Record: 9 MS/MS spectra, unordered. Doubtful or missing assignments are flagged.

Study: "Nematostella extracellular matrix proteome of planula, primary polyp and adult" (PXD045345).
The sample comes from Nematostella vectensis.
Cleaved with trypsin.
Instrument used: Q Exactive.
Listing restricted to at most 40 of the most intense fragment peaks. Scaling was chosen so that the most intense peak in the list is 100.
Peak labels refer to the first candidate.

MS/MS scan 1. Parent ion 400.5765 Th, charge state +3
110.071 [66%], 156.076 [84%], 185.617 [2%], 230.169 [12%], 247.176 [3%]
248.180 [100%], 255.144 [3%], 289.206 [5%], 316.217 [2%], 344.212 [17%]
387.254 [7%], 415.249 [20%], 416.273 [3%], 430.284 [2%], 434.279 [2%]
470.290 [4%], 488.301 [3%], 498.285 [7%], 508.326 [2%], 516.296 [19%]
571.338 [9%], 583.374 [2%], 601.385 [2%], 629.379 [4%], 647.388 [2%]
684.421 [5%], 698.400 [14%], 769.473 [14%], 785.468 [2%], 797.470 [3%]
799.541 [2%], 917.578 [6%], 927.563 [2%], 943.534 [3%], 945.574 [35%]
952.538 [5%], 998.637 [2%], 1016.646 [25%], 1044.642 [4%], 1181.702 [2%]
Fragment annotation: no assignments
Suggested sequence: none found

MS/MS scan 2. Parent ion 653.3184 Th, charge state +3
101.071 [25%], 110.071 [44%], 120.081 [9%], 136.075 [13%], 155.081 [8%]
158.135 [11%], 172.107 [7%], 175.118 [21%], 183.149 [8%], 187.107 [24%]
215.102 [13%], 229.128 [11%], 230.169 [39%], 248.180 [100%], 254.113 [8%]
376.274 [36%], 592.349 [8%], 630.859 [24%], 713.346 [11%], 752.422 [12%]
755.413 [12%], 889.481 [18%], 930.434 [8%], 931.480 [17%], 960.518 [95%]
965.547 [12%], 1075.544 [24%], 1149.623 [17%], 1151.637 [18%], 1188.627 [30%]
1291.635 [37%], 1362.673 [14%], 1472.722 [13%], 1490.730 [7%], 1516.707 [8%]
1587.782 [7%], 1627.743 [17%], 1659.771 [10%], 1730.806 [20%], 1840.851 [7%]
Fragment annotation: no assignments
Suggested sequence: unknown

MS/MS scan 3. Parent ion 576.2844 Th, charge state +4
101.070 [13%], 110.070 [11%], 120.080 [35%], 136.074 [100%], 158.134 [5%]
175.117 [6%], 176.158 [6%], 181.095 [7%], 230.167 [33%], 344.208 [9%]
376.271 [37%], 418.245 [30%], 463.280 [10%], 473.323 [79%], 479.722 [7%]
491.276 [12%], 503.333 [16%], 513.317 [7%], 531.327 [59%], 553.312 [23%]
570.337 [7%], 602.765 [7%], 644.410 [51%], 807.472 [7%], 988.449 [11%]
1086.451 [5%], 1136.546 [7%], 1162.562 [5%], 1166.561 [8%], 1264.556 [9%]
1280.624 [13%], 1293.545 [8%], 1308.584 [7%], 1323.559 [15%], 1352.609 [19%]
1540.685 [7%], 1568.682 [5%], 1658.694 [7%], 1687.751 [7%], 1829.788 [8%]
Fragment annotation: no assignments
Suggested sequence: not identified

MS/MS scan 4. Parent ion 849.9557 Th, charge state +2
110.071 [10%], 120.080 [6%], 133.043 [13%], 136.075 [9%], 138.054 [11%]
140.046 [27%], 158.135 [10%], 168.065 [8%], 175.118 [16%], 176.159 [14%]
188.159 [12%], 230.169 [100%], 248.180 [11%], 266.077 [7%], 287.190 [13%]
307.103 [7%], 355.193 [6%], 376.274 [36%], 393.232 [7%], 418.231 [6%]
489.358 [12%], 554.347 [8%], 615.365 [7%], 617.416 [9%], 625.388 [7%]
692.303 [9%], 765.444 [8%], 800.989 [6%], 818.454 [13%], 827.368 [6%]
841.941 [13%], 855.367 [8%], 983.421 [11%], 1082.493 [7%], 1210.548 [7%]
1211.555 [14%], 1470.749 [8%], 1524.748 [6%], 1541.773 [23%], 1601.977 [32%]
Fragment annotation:
376.274	y1
489.358	y2
617.416	y3
287.190	b1
418.231	b2
692.303	b4
855.367	b5
983.421	b6
1082.493	b7
1210.548	b8
827.368	a5
133.043	immonium C(cam)
136.075	immonium Y
230.169	cleaved tag
Suggested sequence: [TMT6plex]-GMC[Carbamidomethyl]NYQVQLK[TMT6plex]
Probability correct: 0.99
Not ruled out: none close
Precursor error: -1.8 ppm

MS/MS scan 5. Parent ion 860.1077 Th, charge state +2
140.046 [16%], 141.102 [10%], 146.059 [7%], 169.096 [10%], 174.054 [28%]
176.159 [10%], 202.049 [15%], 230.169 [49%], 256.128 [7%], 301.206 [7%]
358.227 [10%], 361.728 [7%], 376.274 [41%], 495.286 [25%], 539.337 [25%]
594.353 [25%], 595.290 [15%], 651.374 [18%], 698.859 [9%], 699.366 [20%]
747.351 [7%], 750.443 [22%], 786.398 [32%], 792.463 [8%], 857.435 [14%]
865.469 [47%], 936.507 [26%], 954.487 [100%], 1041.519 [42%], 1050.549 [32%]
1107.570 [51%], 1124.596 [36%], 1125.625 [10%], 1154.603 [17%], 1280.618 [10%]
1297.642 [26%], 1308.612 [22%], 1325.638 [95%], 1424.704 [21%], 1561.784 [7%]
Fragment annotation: no assignments
Suggested sequence: no confident match

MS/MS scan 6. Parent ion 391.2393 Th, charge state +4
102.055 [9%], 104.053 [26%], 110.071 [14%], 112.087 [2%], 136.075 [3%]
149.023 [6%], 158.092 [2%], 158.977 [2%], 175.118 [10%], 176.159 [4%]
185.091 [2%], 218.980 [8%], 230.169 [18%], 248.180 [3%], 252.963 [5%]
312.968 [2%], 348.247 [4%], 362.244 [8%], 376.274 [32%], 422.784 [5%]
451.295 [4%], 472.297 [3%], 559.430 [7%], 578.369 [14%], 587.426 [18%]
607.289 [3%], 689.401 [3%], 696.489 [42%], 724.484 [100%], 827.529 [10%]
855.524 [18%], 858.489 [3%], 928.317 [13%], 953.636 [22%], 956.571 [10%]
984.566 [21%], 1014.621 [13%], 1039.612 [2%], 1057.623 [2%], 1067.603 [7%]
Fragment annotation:
376.274	y1
578.369	y3
587.426	b1
724.484	b2
855.524	b3
984.566	b4
689.401	y4-H2O
1067.603	b5-H2O
559.430	a1
696.489	a2
827.529	a3
956.571	a4
102.055	immonium E
104.053	immonium M
110.071	immonium H
230.169	cleaved tag
Suggested sequence: [TMT6plex]-K[TMT6plex]HMETTK[TMT6plex]
Probability correct: 0.80
Not ruled out: none close

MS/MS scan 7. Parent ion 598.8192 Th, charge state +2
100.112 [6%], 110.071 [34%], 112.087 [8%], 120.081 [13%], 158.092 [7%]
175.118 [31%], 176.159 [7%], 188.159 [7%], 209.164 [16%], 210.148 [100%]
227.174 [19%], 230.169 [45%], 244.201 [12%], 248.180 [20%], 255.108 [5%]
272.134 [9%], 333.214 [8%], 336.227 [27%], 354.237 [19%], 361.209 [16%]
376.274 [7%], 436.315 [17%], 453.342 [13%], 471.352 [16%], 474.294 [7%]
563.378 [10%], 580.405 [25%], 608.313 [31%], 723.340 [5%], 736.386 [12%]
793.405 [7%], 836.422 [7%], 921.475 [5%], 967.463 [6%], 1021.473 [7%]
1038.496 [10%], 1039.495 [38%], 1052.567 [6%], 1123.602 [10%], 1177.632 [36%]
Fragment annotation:
175.118	y1
608.313	y5
723.340	y6
836.422	y7
361.209	b1
474.294	b2
736.386	b4
158.092	y1-NH3
272.134	y2-NH3
333.214	a1
112.087	immonium R-NH3
120.081	immonium F
230.169	cleaved tag
Suggested sequence: [TMT6plex]-MIDFTANR
Probability correct: 0.90
Not ruled out: none close
Precursor error: +1.3 ppm

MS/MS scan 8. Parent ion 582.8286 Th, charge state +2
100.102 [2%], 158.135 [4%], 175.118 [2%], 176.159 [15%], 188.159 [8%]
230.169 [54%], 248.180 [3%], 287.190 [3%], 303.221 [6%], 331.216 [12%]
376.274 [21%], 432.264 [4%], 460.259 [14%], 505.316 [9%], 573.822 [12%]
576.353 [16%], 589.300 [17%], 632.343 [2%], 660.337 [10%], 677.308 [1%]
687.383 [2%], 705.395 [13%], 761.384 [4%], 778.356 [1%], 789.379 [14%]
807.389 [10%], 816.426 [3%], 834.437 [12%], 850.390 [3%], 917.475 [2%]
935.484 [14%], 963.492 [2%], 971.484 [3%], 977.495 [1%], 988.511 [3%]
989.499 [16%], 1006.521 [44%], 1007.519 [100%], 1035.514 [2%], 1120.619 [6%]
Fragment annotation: no assignments
Suggested sequence: unknown

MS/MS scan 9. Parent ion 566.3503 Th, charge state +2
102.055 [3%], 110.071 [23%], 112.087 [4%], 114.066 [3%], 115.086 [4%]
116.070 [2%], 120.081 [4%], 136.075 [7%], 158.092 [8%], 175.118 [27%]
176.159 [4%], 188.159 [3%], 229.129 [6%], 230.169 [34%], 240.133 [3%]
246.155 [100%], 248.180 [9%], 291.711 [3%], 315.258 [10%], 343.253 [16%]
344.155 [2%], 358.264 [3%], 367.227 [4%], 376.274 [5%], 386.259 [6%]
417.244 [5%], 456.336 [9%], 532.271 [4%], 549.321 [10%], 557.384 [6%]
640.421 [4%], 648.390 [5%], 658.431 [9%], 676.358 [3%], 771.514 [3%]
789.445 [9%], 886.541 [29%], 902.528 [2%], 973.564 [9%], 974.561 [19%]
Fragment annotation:
175.118	y1
246.155	y2
676.358	y6
789.445	y7
343.253	b1
456.336	b2
557.384	b3
886.541	b6
158.092	y1-NH3
229.129	y2-NH3
315.258	a1
102.055	immonium E
112.087	immonium R-NH3
230.169	cleaved tag
Suggested sequence: [TMT6plex]-LLTIESAR
Probability correct: 0.45
Not ruled out: none close